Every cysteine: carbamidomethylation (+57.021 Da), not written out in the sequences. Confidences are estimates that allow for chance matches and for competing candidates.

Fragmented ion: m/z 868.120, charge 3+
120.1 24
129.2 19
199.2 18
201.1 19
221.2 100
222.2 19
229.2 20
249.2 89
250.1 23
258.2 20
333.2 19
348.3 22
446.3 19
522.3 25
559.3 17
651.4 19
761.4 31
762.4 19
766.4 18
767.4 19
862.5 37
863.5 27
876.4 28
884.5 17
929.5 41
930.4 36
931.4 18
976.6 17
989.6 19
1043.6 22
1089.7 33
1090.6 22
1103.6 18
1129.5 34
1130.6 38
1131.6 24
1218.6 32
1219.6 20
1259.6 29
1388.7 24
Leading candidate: LIDKDLSVAGGDDTLNLTSDLIEGK (90%)
PTMs: none
Calculated monoisotopic mass: 2601.3385 Da
Bonds covered: 7 of 24
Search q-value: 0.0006
Source protein: MPN domain-containing protein (A0A913XV58)
Location: 141-165
Protein's organism: Exaiptasia diaphana
Interpreted peaks: 333.2 = y3 | 446.3 = y4 | 559.3 = y5 | 761.4 = y7 | 862.5 = y8 | 1089.7 = y10 | 884.5 = b8 | 129.2 = y1-H2O | 199.2 = a2 | 767.4 = y14 2+ or b7-H2O | 762.4 = y7 13C | 1090.6 = y10 13C

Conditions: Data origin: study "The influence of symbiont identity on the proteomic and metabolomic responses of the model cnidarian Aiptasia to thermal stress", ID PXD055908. The sample originates from Exaiptasia diaphana. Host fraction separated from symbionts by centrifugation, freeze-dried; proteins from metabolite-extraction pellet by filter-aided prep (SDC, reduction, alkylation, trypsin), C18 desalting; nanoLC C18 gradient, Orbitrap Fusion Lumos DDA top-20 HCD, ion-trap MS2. Conditions of this sample: material: host tissue fraction (symbionts removed). Digested with trypsin. The peptide ions were fragmented by HCD; the mass spectrometer was Orbitrap Fusion Lumos. Fragment m/z values are accurate only to about 0.5.